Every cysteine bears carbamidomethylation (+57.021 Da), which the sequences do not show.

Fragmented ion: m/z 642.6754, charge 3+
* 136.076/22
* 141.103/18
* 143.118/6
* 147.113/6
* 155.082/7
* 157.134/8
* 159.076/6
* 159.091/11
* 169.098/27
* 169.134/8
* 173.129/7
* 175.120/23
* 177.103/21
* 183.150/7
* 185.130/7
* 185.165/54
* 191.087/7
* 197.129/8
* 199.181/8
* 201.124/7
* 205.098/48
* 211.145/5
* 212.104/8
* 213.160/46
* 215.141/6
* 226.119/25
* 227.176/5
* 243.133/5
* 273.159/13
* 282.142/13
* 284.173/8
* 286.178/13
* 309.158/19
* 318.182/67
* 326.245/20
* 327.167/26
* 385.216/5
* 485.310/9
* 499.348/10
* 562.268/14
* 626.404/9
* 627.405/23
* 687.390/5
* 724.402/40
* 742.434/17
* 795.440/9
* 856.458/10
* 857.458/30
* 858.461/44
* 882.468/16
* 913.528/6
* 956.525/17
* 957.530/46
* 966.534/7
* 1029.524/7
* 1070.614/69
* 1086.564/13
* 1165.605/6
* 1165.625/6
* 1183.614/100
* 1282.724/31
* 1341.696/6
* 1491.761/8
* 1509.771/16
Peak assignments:
  147.11 y1
  284.17 y2
  385.22 y3
  724.40 y6
  795.44 y7
  882.47 y8
  1086.56 y10
  1183.61 y11
  1341.70 y13
  1509.77 y15
  205.10 b2
  318.18 b3
  1165.61 y11-H2O
  1491.76 y15-H2O
  177.10 a2
  226.12 int. PAG
  327.17 int. PAGT
Peptide candidates:
1. GFLVPAGTPGFSAPEITHK	confident, 99%
Molecular formula: C90H136N22O25
Mass error: -0.2 ppm
Matched intensity: 36%
Backbone bonds with an ion: 12 of 18
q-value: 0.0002
Protein match: Acyl-CoA dehydrogenase (mmgC13, A0ABY3ZAT9)
Position in protein: 198-216
Organism: Streptomyces rimosus
Residues whose order the peaks leave open: G1-F2, P5-A6, G7-T8, G10-F11, P14-I16

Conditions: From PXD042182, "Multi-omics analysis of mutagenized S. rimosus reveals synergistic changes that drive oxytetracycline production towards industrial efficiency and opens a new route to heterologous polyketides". Organism of origin: Streptomyces rimosus subsp. rimosus. Sample details: material: cells. Proteolytic enzyme: trypsin. Mass spectrometer: Q Exactive HF. The software merged each recognised isotope cluster into one peak at charge 1.